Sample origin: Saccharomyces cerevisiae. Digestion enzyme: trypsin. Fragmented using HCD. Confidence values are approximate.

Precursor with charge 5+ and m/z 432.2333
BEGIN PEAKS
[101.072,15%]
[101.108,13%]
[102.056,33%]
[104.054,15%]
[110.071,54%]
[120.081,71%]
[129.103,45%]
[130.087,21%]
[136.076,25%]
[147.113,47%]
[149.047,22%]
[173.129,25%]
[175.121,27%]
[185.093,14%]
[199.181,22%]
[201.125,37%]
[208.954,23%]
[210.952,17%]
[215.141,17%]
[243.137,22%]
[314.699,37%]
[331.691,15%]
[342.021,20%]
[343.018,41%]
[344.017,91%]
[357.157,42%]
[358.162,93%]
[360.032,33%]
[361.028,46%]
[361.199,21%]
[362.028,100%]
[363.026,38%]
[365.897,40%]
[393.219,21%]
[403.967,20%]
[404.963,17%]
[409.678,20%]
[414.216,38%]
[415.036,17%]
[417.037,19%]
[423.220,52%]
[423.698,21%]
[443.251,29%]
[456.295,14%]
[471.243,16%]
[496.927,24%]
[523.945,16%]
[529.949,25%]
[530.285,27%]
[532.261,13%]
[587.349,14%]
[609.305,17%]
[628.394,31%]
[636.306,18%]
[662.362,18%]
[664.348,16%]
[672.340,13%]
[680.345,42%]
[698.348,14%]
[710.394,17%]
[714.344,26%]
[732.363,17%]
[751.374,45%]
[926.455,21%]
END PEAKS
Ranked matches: {"LEDIVVERIPDSELQHHK": "probable"}
Modified residues: none
Elemental formula: C94H153N27O31
Monoisotopic mass: 2156.1226 Da
Mass error: +3.5 ppm
Intensity explained: 28%
Bond coverage: 7 of 17
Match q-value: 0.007
Protein's organism: Saccharomyces cerevisiae
Precursor neutral mass: 2156.130 Da
Matched peaks:
y1: 147.113
y5: 662.362
y5^2: 331.691
y12^3: 496.927
y13^3: 529.949
b2: 243.137
b3: 358.162
b4: 471.243
y1-H2O: 129.103
y1-NH3: 130.087
y4-NH3: 532.261
a2: 215.141
a4: 443.251
imm Q: 101.072
imm K: 101.108
imm E: 102.056
imm H: 110.071
y13^3 iso1: 530.285